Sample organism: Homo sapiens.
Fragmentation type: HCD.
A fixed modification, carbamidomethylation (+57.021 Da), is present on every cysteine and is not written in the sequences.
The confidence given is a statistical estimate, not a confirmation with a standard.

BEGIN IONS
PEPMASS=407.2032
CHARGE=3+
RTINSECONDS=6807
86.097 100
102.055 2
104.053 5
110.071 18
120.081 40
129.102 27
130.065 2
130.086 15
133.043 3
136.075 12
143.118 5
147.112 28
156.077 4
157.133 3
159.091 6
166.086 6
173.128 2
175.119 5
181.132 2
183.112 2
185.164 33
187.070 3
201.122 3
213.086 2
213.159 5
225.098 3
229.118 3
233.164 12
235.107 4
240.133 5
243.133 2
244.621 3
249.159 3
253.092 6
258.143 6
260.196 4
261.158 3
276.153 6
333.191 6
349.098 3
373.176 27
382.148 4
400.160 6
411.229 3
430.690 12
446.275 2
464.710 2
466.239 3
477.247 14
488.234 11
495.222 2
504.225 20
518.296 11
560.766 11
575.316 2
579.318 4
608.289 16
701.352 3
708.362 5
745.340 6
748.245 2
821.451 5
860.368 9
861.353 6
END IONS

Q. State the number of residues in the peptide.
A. 10 residues long.

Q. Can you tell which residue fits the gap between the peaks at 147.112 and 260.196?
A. The step is 113.084; leucine or isoleucine (L/I) has residue mass 113.084 and matches it.

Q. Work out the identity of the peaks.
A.
* 86.097 = Imm-L/I
* 104.053 = Imm-M
* 110.071 = Imm-H
* 120.081 = Imm-F
* 129.102 = y1-H2O
* 130.086 = y1-NH3
* 133.043 = Imm-C(cam)
* 147.112 = y1
* 185.164 = a2
* 213.159 = b2
* 225.098 = internal DH-CO
* 233.164 = internal LF-CO
* 253.092 = internal DH
* 260.196 = y2
* 261.158 = internal LF
* 349.098 = internal MGC
* 373.176 = y6^2
* 400.160 = internal FDH
* 430.690 = y7^2
* 477.247 = y4
* 495.222 = y8-H2O^2
* 504.225 = y8^2
* 560.766 = y9^2
* 608.289 = y5
* 745.340 = y6
* 860.368 = y7

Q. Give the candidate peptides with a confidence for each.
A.
- VLFDHMGCLK 99%

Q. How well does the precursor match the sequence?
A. m/z (calc) = 407.2036; error = -1.0 ppm.

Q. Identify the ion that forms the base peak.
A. Ion Imm-L/I is the peak at m/z 86.097: the immonium ion of leucine or isoleucine.

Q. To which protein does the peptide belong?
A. DNA topoisomerase 2-beta (TOP2B, Q02880), residues 1022 to 1031.